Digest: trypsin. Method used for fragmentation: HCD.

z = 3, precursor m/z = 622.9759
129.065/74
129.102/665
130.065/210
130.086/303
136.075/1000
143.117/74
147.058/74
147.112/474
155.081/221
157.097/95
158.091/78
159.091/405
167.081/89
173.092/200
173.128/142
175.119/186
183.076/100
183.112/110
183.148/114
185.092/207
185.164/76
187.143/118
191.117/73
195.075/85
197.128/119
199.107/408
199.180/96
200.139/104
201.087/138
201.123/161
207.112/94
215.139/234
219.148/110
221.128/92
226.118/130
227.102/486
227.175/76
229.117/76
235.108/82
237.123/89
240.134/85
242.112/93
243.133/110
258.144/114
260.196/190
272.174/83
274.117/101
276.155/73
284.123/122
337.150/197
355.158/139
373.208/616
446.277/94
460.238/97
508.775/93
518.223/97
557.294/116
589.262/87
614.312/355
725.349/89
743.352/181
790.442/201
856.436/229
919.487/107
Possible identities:
#1 EAATYAFGSILEGPSPEK 0.99
Theoretical neutral mass: 1865.9047 Da
Explained intensity: 47%
Bonds covered: 9 of 17
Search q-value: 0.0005
Precursor neutral mass: 1865.906 Da
Residues whose order the peaks leave open: E1-A2, A3-I10
Interpreted peaks:
m/z 136.075: immonium Y
m/z 129.102: y1-H2O
m/z 373.208: y3
m/z 147.112: y1
m/z 614.312: y6
m/z 130.086: y1-NH3
m/z 856.436: y8
m/z 173.092: a2
m/z 743.352: y7
m/z 355.158: b4-H2O
m/z 201.087: b2
m/z 284.123: EGP internal
m/z 557.294: y5
m/z 258.144: y2-H2O
m/z 183.076: b2-H2O
m/z 460.238: y4
m/z 518.223: b5-H2O
m/z 242.112: GPS internal
m/z 725.349: y7-H2O
m/z 589.262: b6-H2O
m/z 276.155: y2